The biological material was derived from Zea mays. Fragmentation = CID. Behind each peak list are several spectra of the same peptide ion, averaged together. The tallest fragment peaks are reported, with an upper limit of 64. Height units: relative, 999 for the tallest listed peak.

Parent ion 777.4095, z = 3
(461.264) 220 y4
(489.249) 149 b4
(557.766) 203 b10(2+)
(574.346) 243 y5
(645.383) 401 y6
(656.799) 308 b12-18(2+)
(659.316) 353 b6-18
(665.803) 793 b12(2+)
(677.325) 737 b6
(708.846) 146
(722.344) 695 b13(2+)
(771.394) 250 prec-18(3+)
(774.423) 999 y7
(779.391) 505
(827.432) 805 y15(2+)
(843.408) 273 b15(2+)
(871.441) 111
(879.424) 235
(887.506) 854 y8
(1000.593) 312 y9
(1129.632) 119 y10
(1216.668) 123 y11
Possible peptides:
1. HTLHTSPPWGSELLEAINSLK (confidence 0.99)
Modified residues: none
Molecular formula: C105H164N28O32
Monoisotopic mass: 2329.2066 Da
Intensity explained: 89%
Stretches of unproven order: H1-H4, T5-S6, P7-G10, N18-K21